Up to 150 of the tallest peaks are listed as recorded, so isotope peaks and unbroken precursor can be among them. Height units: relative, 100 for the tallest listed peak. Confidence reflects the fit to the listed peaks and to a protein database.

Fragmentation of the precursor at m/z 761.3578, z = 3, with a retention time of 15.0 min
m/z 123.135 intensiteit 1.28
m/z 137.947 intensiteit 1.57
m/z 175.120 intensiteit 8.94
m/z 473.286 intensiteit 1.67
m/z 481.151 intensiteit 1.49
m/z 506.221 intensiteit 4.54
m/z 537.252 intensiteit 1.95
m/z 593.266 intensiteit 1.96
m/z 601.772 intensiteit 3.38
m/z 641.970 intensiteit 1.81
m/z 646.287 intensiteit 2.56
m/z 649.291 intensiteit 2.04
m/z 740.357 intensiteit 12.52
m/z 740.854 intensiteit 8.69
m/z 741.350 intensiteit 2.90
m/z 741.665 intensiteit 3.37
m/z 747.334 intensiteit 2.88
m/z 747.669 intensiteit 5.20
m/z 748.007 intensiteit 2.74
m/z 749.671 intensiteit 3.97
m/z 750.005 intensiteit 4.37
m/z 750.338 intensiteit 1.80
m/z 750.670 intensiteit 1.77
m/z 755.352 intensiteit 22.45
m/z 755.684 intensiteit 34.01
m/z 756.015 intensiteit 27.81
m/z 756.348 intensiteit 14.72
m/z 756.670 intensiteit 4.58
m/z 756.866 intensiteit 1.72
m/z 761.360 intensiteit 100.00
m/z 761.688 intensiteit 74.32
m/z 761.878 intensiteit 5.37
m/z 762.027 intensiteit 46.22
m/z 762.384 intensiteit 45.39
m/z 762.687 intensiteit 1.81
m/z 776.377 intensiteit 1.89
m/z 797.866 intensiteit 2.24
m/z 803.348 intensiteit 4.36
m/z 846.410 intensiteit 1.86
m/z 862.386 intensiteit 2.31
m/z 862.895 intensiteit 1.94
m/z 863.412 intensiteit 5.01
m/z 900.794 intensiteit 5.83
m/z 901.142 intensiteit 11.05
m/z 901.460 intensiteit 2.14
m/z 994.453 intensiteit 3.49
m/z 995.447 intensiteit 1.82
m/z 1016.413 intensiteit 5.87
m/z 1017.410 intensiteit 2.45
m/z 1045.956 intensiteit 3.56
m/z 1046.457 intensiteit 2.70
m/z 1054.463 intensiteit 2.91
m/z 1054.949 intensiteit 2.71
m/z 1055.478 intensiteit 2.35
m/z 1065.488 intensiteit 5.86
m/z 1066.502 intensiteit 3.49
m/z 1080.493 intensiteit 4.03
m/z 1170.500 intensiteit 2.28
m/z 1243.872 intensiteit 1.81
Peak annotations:
mz,ion
755.684,precursor-NH3^3+
756.015,precursor-NH3^3+ M+1
755.352,precursor-H2O^3+
756.348,precursor-NH3^3+ M+2
740.357,y12^2+
175.120,y1
740.854,y12^2+ M+1
803.348,b6
1080.493,y9
1045.956,b17-NH3^2+
601.772,b9^2+
1054.463,b17^2+
741.350,y12^2+ M+2
1046.457,b17-NH3^2+ M+1
862.386,y14^2+
797.866,y13^2+
593.266,b9-NH3^2+
537.252,b8^2+
862.895,y14^2+ M+1
Peptide candidates:
  MRRDEDNREPLYQGMTDR, 0.90
Modifications: none
Elemental formula: C91H148N32O33S2
Calculated mass: 2281.0328 Da
Cleavages seen: 6 of 17
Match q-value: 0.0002
Source protein: Oligopeptidase F (DEACI_1797, A0A8S0WN92)
Position in protein: 81-98
Protein's organism: Acididesulfobacillus acetoxydans
Observed mass: 2281.052 Da

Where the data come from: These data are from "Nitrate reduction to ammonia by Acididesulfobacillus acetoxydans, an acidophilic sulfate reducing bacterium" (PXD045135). The sample was prepared from Acididesulfobacillus acetoxydans. Experimental condition: strain: DSM 29876; material: cells; medium: anoxic basal medium with glycerol and yeast extract; time: mid-exponential phase; treatment: nitrate as electron acceptor (20 mM nitrate). The protein sample was treated with trypsin for digestion. The measurements used Orbitrap Exploris 480 as the mass spectrometer and HCD for fragmentation.